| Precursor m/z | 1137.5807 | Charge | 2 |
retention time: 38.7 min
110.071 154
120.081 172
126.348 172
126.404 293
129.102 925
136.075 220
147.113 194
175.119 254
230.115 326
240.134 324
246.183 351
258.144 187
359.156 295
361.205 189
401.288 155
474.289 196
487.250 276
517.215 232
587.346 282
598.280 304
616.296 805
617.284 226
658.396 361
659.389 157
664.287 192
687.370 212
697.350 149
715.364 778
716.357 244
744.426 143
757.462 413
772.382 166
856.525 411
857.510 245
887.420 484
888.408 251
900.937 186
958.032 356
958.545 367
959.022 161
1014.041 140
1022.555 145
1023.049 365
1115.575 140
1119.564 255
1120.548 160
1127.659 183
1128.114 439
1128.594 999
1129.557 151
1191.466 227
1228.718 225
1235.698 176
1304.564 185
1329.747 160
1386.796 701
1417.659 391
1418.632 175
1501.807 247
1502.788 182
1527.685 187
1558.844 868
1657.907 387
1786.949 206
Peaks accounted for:
- immonium F, 120.081
- y1-H2O, 129.102
- y1, 147.113
- y2, 246.183
- y3, 361.205
- y4, 474.289
- b4, 517.215
- b5, 664.287
- y7, 744.426
- y8, 857.510
- b16^2, 900.937
- b10, 1191.466
- b11, 1304.564
- b12, 1417.659
Putative IDs:
1) MRNDFPEEGDIIIGNVIDVK, almost certain
Mods: none; Elemental formula: C99H160N26O33S; Calculated monoisotopic mass: 2273.1362 Da; Precursor error: +4.7 ppm; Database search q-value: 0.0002; Observed mass: 2273.147 Da

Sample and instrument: The study's record names Nitratidesulfovibrio vulgaris str. Hildenborough and Methanococcus maripaludis S2. Conditions of this sample: treatment: monoculture; material: whole cells; medium: CCMA medium, anaerobic, 37 °C; time: stationary phase. The peptides result from digestion with trypsin. Run on Orbitrap Exploris 480, fragmented with HCD.